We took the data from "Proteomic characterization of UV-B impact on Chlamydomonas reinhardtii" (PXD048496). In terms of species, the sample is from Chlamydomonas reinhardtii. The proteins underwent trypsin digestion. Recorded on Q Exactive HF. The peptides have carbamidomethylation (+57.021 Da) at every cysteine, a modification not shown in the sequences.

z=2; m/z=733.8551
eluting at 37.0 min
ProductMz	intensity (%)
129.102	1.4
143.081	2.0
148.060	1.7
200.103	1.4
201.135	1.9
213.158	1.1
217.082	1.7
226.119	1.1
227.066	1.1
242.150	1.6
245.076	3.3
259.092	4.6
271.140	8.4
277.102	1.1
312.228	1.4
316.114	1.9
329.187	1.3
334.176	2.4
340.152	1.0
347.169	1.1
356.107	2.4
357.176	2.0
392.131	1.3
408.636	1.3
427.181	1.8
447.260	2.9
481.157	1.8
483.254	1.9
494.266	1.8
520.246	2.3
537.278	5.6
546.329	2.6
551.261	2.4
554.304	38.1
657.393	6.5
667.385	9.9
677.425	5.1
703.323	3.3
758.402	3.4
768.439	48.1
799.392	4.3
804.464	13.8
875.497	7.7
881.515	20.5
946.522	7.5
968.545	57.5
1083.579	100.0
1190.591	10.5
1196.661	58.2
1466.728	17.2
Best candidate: KTSVLGAFAAEDEE
Match confidence: 90%
Mods: none | Theoretical neutral mass: 1465.6937 Da | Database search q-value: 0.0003 | Protein: protein disulfide-isomerase (CHLRE_01g033550v5, A8HQT1) | Taxon: Chlamydomonas reinhardtii | Neutral mass: 1465.696 Da | Stretches of unproven order: K1-A7
Peak labels: 148.06 -> y1; 259.09 -> y2-H2O; 277.10 -> y2; 392.13 -> y3; 657.39 -> b7; 804.46 -> b8; 875.50 -> b9; 946.52 -> b10; 1190.59 -> b12